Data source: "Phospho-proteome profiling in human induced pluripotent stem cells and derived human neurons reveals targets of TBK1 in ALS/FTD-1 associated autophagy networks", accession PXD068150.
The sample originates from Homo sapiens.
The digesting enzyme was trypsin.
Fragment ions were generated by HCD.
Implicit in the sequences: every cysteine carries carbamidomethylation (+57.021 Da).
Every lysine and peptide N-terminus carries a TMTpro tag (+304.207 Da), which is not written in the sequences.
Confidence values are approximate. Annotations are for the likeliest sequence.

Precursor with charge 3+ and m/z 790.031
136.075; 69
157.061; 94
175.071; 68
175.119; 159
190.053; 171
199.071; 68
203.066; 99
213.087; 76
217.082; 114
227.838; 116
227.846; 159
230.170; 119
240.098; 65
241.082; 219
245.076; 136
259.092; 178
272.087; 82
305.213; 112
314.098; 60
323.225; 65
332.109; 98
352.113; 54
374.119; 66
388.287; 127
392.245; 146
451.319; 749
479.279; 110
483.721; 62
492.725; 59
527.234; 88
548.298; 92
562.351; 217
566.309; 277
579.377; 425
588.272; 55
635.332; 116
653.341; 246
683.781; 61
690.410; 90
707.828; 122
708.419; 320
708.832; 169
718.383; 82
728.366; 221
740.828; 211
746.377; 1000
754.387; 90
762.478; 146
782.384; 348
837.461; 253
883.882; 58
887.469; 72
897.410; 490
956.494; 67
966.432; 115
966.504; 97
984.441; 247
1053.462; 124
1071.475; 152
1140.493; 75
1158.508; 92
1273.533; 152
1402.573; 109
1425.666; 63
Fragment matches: internal SS-H2O (157.061), internal SS (175.071), internal SE-H2O (199.071), internal DS (203.066), internal SE (217.082), internal EE-H2O (241.082), internal ED (245.076), internal EE (259.092), tag ion (305.213), internal SED-H2O (314.098), internal SED (332.109), internal DEE (374.119), b1 (392.245), y1 (451.319), b2 (479.279), b3-H2O (548.298), y2-NH3 (562.351), b3 (566.309), y2 (579.377), b4-H2O (635.332), b4 (653.341), y3-H2O (690.410), y3 (708.419), a5 (754.387), b5 (782.384), y4 (837.461), b6 (897.410), b7-H2O (966.432), y5 (966.504), b7 (984.441), b8-H2O (1053.462), b8 (1071.475), b9-H2O (1140.493), b9 (1158.508), b10 (1273.533), b11 (1402.573)
Proposed peptides:
  SSSSEDSSSDEEEEQK, 99%
Mods: only the fixed ones; Calculated monoisotopic mass: 2367.0694 Da; Matched intensity: 63%; Bond coverage: 15 of 15; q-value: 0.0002; Taxon: Homo sapiens; Neutral mass: 2367.071 Da